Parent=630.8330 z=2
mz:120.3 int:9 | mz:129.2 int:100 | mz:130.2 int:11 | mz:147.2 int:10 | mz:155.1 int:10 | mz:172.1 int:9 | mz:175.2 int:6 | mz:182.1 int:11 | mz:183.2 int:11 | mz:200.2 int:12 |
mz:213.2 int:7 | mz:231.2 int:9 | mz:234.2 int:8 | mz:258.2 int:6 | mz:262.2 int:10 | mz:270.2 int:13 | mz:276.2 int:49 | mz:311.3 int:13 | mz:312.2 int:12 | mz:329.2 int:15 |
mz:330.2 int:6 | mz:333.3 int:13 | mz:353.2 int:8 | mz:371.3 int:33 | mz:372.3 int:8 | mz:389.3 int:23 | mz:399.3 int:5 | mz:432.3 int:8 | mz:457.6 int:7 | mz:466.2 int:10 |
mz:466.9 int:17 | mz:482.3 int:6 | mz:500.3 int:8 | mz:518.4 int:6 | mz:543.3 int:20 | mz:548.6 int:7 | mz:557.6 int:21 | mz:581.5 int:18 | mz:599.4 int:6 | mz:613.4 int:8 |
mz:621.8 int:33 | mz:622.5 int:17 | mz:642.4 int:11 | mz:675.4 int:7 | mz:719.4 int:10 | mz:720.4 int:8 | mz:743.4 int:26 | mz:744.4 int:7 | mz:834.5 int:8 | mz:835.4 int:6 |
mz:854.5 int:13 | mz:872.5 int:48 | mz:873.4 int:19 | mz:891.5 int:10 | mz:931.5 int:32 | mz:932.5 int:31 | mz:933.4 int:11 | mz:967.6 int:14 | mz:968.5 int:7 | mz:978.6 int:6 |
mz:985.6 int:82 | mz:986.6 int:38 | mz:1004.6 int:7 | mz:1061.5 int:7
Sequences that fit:
  FKIETVGDHSK: 0.99
Molecular formula: C56H89N15O18
Precursor error: +0.4 ppm
Source protein: Myomesin-2 (MYOM2, P54296)
Species: Homo sapiens
Neutral mass: 1259.651 Da
Ion assignments:
mz:120.3 int:9 assignment:? | mz:129.2 int:100 assignment:y(1)-H2O+ | mz:130.2 int:11 assignment:? | mz:147.2 int:10 assignment:y(1)+ | mz:155.1 int:10 assignment:? | mz:172.1 int:9 assignment:? | mz:175.2 int:6 assignment:? | mz:182.1 int:11 assignment:? | mz:183.2 int:11 assignment:? | mz:200.2 int:12 assignment:? |
mz:213.2 int:7 assignment:? | mz:231.2 int:9 assignment:? | mz:234.2 int:8 assignment:y(2)+ | mz:258.2 int:6 assignment:b(2)-H2O+ | mz:262.2 int:10 assignment:? | mz:270.2 int:13 assignment:? | mz:276.2 int:49 assignment:b(2)+ | mz:311.3 int:13 assignment:? | mz:312.2 int:12 assignment:? | mz:329.2 int:15 assignment:? |
mz:330.2 int:6 assignment:? | mz:333.3 int:13 assignment:? | mz:353.2 int:8 assignment:y(3)-H2O+ | mz:371.3 int:33 assignment:y(3)+ | mz:372.3 int:8 assignment:? | mz:389.3 int:23 assignment:b(3)+ | mz:399.3 int:5 assignment:? | mz:432.3 int:8 assignment:? | mz:457.6 int:7 assignment:? | mz:466.2 int:10 assignment:? |
mz:466.9 int:17 assignment:? | mz:482.3 int:6 assignment:? | mz:500.3 int:8 assignment:b(4)-H2O+ | mz:518.4 int:6 assignment:b(4)+ | mz:543.3 int:20 assignment:y(5)+ | mz:548.6 int:7 assignment:? | mz:557.6 int:21 assignment:y(10)++ | mz:581.5 int:18 assignment:? | mz:599.4 int:6 assignment:? | mz:613.4 int:8 assignment:? |
mz:621.8 int:33 assignment:prec-H2O++ | mz:622.5 int:17 assignment:? | mz:642.4 int:11 assignment:y(6)+ | mz:675.4 int:7 assignment:? | mz:719.4 int:10 assignment:? | mz:720.4 int:8 assignment:? | mz:743.4 int:26 assignment:y(7)+ | mz:744.4 int:7 assignment:y(7)+ isotope | mz:834.5 int:8 assignment:? | mz:835.4 int:6 assignment:? |
mz:854.5 int:13 assignment:y(8)-H2O+ | mz:872.5 int:48 assignment:y(8)+ | mz:873.4 int:19 assignment:y(8)+ isotope | mz:891.5 int:10 assignment:? | mz:931.5 int:32 assignment:? | mz:932.5 int:31 assignment:? | mz:933.4 int:11 assignment:? | mz:967.6 int:14 assignment:y(9)-H2O+ | mz:968.5 int:7 assignment:? | mz:978.6 int:6 assignment:? |
mz:985.6 int:82 assignment:y(9)+ | mz:986.6 int:38 assignment:y(9)+ isotope | mz:1004.6 int:7 assignment:? | mz:1061.5 int:7 assignment:?

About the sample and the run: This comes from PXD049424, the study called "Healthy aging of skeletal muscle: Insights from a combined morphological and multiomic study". Sample from Homo sapiens. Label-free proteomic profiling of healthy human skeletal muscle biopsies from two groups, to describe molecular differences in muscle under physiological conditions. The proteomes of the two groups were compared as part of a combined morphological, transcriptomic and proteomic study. The protease here was trypsin. Instrument: Orbitrap Fusion Lumos, HCD. Fragment masses are of low resolution, good to about 0.5 m/z.